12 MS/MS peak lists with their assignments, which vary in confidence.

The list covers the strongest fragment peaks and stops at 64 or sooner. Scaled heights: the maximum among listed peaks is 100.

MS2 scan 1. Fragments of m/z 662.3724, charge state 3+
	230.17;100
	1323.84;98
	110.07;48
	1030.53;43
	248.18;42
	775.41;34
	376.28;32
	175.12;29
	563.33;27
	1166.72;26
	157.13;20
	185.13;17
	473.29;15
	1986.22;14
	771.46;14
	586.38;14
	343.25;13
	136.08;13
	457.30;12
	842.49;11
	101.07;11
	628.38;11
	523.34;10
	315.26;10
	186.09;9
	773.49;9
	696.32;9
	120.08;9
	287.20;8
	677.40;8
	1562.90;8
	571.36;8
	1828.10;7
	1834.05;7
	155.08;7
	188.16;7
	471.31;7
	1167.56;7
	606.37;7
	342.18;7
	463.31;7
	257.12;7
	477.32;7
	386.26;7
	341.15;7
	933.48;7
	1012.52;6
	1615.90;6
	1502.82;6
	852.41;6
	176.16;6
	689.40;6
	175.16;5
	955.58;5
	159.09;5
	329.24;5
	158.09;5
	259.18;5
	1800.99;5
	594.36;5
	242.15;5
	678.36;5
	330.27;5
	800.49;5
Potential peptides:
#1 IAGQLK[TMT6plex]DPGTPDQFLR, confident
Precursor mass error: +0.5 ppm; Backbone bonds with an ion: 10 of 15; Species: Homo sapiens; Observed mass: 1984.095 Da
Peak annotations: 230.17 whole tag, 1030.53 y(9), 775.41 y(6), 175.12 y(1), 563.33 y(4), 157.13 a(2), 185.13 b(2), 586.38 internal LK[TMT6plex]D, 101.07 immonium Q, 120.08 immonium F, 257.12 internal AGQ, 341.15 internal PDQ, 933.48 y(8), 1012.52 y(9)-H2O, 1615.90 y(12), 1502.82 y(11), 955.58 b(7), 158.09 y(1)-NH3, 1800.99 y(14), 242.15 b(3), 678.36 y(5)

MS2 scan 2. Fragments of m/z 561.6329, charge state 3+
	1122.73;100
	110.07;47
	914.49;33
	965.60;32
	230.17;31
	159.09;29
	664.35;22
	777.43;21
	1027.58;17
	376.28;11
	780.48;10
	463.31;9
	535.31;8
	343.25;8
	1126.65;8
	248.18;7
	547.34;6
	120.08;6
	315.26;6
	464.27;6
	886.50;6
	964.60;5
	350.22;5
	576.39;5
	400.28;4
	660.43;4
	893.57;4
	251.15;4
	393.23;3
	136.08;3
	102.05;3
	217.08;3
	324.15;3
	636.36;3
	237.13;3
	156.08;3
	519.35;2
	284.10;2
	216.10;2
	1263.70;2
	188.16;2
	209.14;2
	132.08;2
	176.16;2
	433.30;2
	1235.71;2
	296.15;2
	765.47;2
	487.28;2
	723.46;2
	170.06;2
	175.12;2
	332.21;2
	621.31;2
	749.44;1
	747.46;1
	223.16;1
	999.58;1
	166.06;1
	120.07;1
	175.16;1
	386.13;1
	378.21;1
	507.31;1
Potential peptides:
#1 [TMT6plex]-YAAELHLVHWNT, confident
Precursor mass error: -0.6 ppm; Backbone bonds with an ion: 10 of 11; Observed mass: 1681.877 Da; Peptide ends: one end was not made by the enzyme
Peak annotations: 110.07 immonium H, 914.49 b(6), 230.17 whole tag, 159.09 immonium W, 664.35 b(4), 777.43 b(5), 1027.58 b(7), 535.31 b(3), 1126.65 b(8), 464.27 b(2), 886.50 a(6), 350.22 internal HLV, 393.23 b(1), 136.08 immonium Y, 102.05 y(1)-H2O, 217.08 y(2)-NH3, 636.36 a(4), 216.10 y(2)-H2O, 1263.70 b(9), 1235.71 a(9), 487.28 internal HLVH, 749.44 a(5), 999.58 a(7), 120.07 y(1), 507.31 a(3)

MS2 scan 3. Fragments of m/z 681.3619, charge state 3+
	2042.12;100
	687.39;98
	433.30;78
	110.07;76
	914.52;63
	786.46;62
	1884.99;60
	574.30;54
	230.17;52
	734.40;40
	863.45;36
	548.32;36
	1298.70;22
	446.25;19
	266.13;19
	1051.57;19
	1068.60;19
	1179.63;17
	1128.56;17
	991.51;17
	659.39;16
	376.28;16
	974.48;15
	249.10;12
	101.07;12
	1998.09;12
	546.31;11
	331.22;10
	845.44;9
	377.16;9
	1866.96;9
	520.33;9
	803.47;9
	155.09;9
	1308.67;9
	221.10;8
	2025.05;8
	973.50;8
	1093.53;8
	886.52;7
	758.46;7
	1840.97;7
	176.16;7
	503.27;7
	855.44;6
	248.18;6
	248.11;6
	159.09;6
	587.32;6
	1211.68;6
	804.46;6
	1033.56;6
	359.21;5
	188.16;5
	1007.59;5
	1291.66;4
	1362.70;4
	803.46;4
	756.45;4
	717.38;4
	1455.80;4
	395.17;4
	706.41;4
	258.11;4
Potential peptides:
#1 [TMT6plex]-TDGALVQHQEWDGK[TMT6plex], confident
Precursor mass error: +0.2 ppm; Backbone bonds with an ion: 13 of 13; Observed mass: 2041.064 Da; Peptide ends: one end was not made by the enzyme
Peak annotations: 687.39 b(5), 433.30 y(2), 110.07 immonium H, 914.52 b(7), 786.46 b(6), 574.30 b(4), 230.17 whole tag, 734.40 y(4), 863.45 y(5), 548.32 y(3), 446.25 b(2), 266.13 internal QH, 1051.57 b(8), 1179.63 b(9), 1128.56 y(7), 991.51 y(6), 659.39 a(5), 376.28 y(1), 974.48 y(6)-NH3, 101.07 immonium Q, 546.31 a(4), 331.22 b(1), 845.44 y(5)-H2O, 377.16 internal HQE-H2O, 1308.67 b(10), 973.50 y(6)-H2O, 886.52 a(7), 758.46 a(6), 503.27 b(3), 159.09 immonium W, 1033.56 b(8)-H2O, 1291.66 b(10)-NH3, 717.38 y(4)-NH3, 395.17 internal HQE, 258.11 internal QE

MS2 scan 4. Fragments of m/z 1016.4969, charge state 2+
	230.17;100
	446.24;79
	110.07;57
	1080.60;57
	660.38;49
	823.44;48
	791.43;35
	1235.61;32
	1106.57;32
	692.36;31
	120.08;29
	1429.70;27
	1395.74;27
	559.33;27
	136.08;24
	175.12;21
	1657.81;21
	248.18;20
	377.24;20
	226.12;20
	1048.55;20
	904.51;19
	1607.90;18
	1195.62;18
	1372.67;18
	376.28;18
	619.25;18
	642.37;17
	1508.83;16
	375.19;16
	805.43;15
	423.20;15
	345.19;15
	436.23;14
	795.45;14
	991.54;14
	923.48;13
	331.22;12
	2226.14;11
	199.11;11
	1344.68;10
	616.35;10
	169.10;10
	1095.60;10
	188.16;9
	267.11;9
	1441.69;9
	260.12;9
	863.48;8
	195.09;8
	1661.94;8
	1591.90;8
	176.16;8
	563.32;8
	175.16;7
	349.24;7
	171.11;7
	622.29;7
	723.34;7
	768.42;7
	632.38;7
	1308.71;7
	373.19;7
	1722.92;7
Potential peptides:
#1 [TMT6plex]-FWEVISDEHGIDPTGT, confident
Precursor mass error: +0.2 ppm; Backbone bonds with an ion: 11 of 15; Observed mass: 2030.979 Da; Peptide ends: one end was not made by the enzyme
Peak annotations: 230.17 whole tag, 110.07 immonium H, 791.43 b(4), 1235.61 b(8), 1106.57 b(7), 692.36 b(3), 120.08 immonium F, 1429.70 b(10), 1657.81 b(12), 377.24 b(1), 904.51 b(5), 1372.67 b(9), 375.19 y(4), 423.20 internal HGID, 991.54 b(6), 1344.68 a(9), 260.12 y(3)-H2O, 563.32 b(2), 349.24 a(1)

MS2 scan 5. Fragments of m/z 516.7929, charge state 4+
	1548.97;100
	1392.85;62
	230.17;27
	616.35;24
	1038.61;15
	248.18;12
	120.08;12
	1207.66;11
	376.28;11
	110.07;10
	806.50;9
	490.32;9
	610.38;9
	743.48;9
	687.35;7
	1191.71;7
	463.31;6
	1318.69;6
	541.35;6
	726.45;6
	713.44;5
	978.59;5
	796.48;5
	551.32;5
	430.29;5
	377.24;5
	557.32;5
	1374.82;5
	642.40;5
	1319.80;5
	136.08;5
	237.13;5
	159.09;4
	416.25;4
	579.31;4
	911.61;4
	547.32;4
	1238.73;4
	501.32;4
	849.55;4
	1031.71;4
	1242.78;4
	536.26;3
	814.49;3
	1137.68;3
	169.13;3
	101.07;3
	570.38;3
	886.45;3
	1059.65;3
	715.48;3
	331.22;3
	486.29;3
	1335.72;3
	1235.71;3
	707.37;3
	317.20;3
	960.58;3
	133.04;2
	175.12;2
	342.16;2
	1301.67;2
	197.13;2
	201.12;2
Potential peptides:
#1 [TMT6plex]-SLADLQNDEVAFRK[TMT6plex], confident
Precursor mass error: +0.4 ppm; Backbone bonds with an ion: 10 of 13; Species: Homo sapiens; Observed mass: 2063.142 Da; Peptide ends: one end was not made by the enzyme
Peak annotations: 230.17 whole tag, 616.35 b(4), 120.08 immonium F, 1207.66 y(8), 376.28 y(1), 1318.69 y(9)-NH3, 978.59 y(6), 430.29 b(2), 547.32 y(7)^2, 501.32 b(3), 849.55 y(5), 101.07 immonium Q, 1335.72 y(9), 317.20 b(1), 960.58 y(6)-H2O

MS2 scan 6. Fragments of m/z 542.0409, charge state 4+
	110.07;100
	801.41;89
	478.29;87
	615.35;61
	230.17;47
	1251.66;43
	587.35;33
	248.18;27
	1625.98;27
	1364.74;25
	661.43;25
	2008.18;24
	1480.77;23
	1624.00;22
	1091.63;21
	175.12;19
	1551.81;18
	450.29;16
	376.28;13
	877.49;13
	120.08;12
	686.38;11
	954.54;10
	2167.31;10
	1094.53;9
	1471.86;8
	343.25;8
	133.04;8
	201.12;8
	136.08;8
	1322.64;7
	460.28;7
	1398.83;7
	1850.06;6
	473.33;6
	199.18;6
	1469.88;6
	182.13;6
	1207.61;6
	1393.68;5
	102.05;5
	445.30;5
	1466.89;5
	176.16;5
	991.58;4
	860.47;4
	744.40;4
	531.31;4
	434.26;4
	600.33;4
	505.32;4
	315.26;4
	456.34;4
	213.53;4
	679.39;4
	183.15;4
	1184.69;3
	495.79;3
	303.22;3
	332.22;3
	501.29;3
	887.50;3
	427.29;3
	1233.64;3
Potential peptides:
#1 [TMT6plex]-TFHADIC[Carbamidomethyl]TLSEK[TMT6plex]ER, confident
Precursor mass error: -0.3 ppm; Backbone bonds with an ion: 9 of 13; Species: Homo sapiens; Observed mass: 2164.134 Da; Peptide ends: one end was not made by the enzyme
Peak annotations: 110.07 immonium H, 801.41 b(5), 478.29 b(2), 615.35 b(3), 230.17 whole tag, 1251.66 y(8), 587.35 a(3), 1364.74 y(9), 1091.63 y(7), 175.12 y(1), 450.29 a(2), 877.49 y(5), 120.08 immonium F, 686.38 b(4), 133.04 immonium C(cam), 201.12 internal LS, 460.28 b(2)-H2O, 102.05 immonium E, 860.47 y(5)-NH3, 495.79 y(6)^2, 303.22 a(1), 1233.64 y(8)-H2O

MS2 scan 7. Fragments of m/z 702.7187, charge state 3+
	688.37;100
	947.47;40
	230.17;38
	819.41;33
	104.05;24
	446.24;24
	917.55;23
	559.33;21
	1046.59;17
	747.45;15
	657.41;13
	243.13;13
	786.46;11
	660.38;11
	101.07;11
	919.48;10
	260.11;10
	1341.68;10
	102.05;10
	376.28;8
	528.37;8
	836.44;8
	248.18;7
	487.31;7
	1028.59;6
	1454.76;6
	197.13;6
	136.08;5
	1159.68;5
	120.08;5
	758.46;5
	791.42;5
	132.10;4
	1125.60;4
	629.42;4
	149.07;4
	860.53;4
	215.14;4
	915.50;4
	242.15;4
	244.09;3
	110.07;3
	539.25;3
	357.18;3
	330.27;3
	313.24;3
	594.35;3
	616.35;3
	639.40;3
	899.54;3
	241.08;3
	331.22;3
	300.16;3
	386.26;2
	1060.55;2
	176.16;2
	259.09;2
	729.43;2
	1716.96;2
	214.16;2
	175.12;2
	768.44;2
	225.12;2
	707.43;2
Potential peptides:
#1 [TMT6plex]-TDLEMQIEGLK[TMT6plex]EEL, confident
Precursor mass error: +0.5 ppm; Backbone bonds with an ion: 12 of 13; Observed mass: 2105.134 Da; Peptide ends: one end was not made by the enzyme
Peak annotations: 688.37 b(4), 947.47 b(6), 230.17 whole tag, 819.41 b(5), 104.05 immonium M, 446.24 b(2), 917.55 y(6), 559.33 b(3), 1046.59 y(7), 747.45 y(4), 657.41 internal EGLK[TMT6plex], 243.13 y(2)-H2O, 660.38 a(4), 101.07 immonium Q, 919.48 a(6), 260.11 internal MQ, 102.05 immonium E, 528.37 internal GLK[TMT6plex], 487.31 internal K[TMT6plex]E, 1028.59 y(7)-H2O, 1159.68 y(8), 791.42 a(5), 132.10 y(1), 860.53 y(5), 242.15 internal QI, 616.35 internal K[TMT6plex]EE, 899.54 y(6)-H2O, 241.08 internal EE-H2O, 331.22 b(1), 300.16 internal IEG, 1060.55 b(7), 259.09 internal EE, 729.43 y(4)-H2O, 1716.96 b(11), 214.16 internal QI-CO

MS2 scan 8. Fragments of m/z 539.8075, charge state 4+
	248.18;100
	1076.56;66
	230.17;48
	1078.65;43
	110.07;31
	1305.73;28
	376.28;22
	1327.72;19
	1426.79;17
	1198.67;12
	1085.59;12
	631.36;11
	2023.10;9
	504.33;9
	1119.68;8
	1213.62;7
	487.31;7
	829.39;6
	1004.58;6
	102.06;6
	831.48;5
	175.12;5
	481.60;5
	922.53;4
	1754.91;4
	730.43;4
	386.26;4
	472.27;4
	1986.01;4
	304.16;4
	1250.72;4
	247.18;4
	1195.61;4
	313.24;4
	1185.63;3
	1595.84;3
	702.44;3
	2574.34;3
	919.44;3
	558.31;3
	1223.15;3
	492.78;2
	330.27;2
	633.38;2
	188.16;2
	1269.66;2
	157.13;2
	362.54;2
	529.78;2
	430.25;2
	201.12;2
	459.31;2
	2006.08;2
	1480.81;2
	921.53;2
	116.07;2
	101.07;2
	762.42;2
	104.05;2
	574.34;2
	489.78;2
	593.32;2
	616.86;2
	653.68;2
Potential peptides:
#1 TK[TMT6plex]DGVVEITGK[TMT6plex]HEER, confident
Precursor mass error: +0.3 ppm; Backbone bonds with an ion: 10 of 14; Species: Homo sapiens; Observed mass: 2155.201 Da
Peak annotations: 230.17 whole tag, 110.07 immonium H, 1327.72 y(9), 1426.79 y(10), 1198.67 y(8), 1085.59 y(7), 631.36 b(4), 102.06 immonium E, 175.12 y(1), 730.43 b(5), 304.16 y(2), 702.44 a(5), 492.78 y(6)^2, 362.54 y(7)^3, 459.31 b(2), 574.34 b(3)

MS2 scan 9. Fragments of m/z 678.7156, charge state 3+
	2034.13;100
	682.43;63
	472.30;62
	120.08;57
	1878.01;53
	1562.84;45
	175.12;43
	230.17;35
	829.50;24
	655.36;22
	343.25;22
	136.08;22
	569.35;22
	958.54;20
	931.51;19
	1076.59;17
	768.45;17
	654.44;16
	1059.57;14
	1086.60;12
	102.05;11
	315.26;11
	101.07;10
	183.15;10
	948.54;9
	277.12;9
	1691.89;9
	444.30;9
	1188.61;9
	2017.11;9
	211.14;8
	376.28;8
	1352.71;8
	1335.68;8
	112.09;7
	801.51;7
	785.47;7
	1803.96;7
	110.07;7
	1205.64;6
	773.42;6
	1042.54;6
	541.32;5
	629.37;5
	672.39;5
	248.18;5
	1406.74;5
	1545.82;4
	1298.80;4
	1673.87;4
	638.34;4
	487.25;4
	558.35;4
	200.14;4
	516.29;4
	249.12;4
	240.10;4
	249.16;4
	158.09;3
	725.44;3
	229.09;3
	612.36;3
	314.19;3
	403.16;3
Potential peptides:
#1 [TMT6plex]-LEPLFEQYINNLRR, confident
Precursor mass error: -0.6 ppm; Backbone bonds with an ion: 12 of 13; Observed mass: 2033.125 Da; Peptide ends: one end was not made by the enzyme
Peak annotations: 2034.13 prec, 682.43 b(4), 472.30 b(2), 120.08 immonium F, 1562.84 y(12), 175.12 y(1), 230.17 whole tag, 829.50 b(5), 655.36 y(5)-NH3, 343.25 b(1), 136.08 immonium Y, 569.35 b(3), 958.54 b(6), 931.51 y(7)-NH3, 1076.59 y(8), 768.45 y(6)-NH3, 654.44 a(4), 1059.57 y(8)-NH3, 1086.60 b(7), 102.05 immonium E, 315.26 a(1), 101.07 immonium Q, 183.15 internal PL-CO, 948.54 y(7), 277.12 internal FE, 1691.89 y(13), 444.30 y(3), 1188.61 y(9)-NH3, 211.14 internal PL, 1352.71 y(10), 1335.68 y(10)-NH3, 112.09 immonium R-NH3, 801.51 a(5), 785.47 y(6), 1205.64 y(9), 773.42 y(12)-NH3^2, 541.32 y(4)-NH3, 672.39 y(5), 1545.82 y(12)-NH3, 1673.87 y(13)-H2O, 487.25 internal EPLF, 558.35 y(4), 249.12 internal FE-CO, 158.09 y(1)-NH3, 229.09 internal NN, 314.19 y(2)-NH3

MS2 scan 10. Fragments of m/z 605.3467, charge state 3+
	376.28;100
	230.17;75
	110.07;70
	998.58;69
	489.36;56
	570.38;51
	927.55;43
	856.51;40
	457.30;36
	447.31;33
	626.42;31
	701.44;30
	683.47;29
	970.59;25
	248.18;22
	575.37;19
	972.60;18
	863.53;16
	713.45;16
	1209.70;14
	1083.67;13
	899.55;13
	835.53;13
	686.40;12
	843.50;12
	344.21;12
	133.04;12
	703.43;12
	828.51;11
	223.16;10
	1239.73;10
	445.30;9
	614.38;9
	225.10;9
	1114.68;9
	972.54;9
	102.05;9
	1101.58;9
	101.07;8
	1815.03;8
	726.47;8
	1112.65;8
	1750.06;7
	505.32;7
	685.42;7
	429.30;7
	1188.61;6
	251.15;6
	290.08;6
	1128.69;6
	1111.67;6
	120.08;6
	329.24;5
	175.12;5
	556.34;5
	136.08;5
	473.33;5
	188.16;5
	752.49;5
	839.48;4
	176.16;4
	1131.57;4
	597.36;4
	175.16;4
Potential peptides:
#1 [TMT6plex]-NLLIC[Carbamidomethyl]EESHLK[TMT6plex], confident
Precursor mass error: +0.5 ppm; Backbone bonds with an ion: 10 of 10; Species: Homo sapiens; Observed mass: 1813.018 Da; Peptide ends: one end was not made by the enzyme
Peak annotations: 376.28 y(1), 230.17 whole tag, 110.07 immonium H, 489.36 y(2), 570.38 b(3), 457.30 b(2), 626.42 y(3), 683.47 b(4), 713.45 y(4), 843.50 b(5), 344.21 b(1), 133.04 immonium C(cam), 972.54 b(6), 102.05 immonium E, 1101.58 b(7), 429.30 a(2), 1188.61 b(8), 1131.57 y(7)

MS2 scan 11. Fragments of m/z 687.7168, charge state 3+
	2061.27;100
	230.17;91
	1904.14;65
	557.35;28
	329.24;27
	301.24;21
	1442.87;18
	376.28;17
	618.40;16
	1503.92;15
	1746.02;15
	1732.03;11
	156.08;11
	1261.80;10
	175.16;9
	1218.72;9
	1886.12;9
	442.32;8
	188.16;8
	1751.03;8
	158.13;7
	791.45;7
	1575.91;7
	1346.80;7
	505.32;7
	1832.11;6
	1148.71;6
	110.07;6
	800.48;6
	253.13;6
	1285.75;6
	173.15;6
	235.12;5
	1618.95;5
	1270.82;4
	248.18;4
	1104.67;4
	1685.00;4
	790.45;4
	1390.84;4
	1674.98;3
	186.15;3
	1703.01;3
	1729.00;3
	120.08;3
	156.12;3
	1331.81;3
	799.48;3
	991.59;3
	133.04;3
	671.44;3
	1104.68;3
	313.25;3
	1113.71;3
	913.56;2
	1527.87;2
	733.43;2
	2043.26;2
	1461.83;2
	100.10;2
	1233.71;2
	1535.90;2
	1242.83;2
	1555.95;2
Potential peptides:
#1 [TMT6plex]-K[TMT6plex]FIQENIFGIC[Carbamidomethyl]PH, leaning
Observed mass: 2060.129 Da
Peak annotations: 230.17 whole tag, 156.08 y(1), 1218.72 b(6), 110.07 immonium H, 253.13 y(2), 235.12 y(2)-H2O, 120.08 immonium F, 1331.81 b(7), 133.04 immonium C(cam), 1104.68 b(5), 1535.90 b(9)

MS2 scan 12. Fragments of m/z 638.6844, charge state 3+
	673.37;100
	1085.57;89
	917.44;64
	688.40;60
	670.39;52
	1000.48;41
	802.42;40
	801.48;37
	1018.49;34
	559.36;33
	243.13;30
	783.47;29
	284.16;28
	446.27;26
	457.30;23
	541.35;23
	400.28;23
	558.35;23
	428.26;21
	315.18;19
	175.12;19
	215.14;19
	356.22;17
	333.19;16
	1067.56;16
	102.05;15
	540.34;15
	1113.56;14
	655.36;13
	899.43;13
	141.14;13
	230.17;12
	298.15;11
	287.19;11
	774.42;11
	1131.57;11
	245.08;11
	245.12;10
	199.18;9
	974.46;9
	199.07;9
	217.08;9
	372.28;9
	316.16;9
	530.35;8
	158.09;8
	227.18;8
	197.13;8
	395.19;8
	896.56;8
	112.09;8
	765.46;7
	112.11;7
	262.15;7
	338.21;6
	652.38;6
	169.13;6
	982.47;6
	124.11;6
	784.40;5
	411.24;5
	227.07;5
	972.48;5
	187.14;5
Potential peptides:
#1 [TMT6plex]-GLGTDEDTLIE[Dehydrated]ILASR, tentative
Observed mass: 1913.031 Da
Peak annotations: 673.37 b(5), 917.44 b(7), 670.39 y(6), 1000.48 b(8)-H2O, 802.42 b(6), 1018.49 b(8), 559.36 y(5), 783.47 y(7), 446.27 y(4), 457.30 b(3), 541.35 y(5)-H2O, 400.28 b(2), 558.35 b(4), 428.26 y(4)-H2O, 315.18 y(3)-H2O, 175.12 y(1), 215.14 internal TL, 333.19 y(3), 102.05 immonium E, 540.34 b(4)-H2O, 1113.56 b(9)-H2O, 655.36 b(5)-H2O, 899.43 b(7)-H2O, 230.17 whole tag, 287.19 b(1), 774.42 a(6), 1131.57 b(9), 245.08 internal DE, 245.12 y(2)-NH3, 199.18 internal LI-CO, 199.07 internal TD-H2O, 217.08 internal TD, 372.28 a(2), 316.16 y(3)-NH3, 530.35 a(4), 158.09 y(1)-NH3, 227.18 internal LI, 197.13 internal TL-H2O, 896.56 y(8), 112.09 immonium R-NH3, 765.46 y(7)-H2O, 262.15 y(2), 338.21 internal LIE[Dehydrated], 652.38 y(6)-H2O, 784.40 b(6)-H2O, 227.07 internal DE-H2O, 187.14 internal TL-CO

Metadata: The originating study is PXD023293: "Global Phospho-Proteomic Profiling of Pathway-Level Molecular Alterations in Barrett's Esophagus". This one is from Homo sapiens. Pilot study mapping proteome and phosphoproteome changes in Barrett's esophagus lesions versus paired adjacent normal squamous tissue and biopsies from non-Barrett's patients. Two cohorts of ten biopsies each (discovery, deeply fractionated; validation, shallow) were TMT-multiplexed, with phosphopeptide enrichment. Protease: trypsin. Source instrument: Q Exactive HF-X. Processing: isotope clusters collapsed and converted to charge 1; other peaks left as measured.